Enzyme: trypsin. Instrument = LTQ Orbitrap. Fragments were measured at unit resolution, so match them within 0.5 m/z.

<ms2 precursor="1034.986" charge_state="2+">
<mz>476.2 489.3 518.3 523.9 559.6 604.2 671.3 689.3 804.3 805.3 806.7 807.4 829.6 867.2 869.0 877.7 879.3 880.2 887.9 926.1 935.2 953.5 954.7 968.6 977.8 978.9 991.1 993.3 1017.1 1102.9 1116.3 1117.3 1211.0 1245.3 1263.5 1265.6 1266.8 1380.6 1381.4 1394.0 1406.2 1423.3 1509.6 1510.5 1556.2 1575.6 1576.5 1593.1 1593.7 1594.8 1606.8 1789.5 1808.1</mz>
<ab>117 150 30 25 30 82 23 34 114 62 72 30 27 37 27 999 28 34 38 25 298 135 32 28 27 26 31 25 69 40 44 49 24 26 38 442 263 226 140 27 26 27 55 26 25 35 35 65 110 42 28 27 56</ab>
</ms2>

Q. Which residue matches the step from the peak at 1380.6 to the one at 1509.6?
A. Observed difference: 129.0. Matching residue: glutamate (E). Residue mass: 129.0.

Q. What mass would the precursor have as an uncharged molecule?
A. Result 2067.957 Da; calc: (m/z − 1.00728) × 2.

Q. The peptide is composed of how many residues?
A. Peptide length = 18 residues.

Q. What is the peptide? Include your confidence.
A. SIDPFEDPSQFC[Carbamidomethyl]AVTLSR
Estimated probability: 0.99
Alternatives: none in contention

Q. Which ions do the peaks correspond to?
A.
877.7 → y15(2+)
1265.6 → y11
935.2 → y16(2+)
1266.8 → y11 iso1
1380.6 → y12
1381.4 → y12 iso1
953.5 → y8
476.2 → y4
804.3 → b7
1593.7 → b14
805.3 → b7 iso1
1509.6 → y13
1116.3 → b10
1594.8 → b14 iso1
1263.5 → b11
1576.5 → b14-18 iso1
1575.6 → b14-18
689.3 → b6
954.7 → y8 iso1
1510.5 → y13 iso1
671.3 → b6-18

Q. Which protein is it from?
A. Uncharacterized protein (OsJ_29312, B9G3I1), residues 1561 to 1578; it is shared, with other genes numbering 1.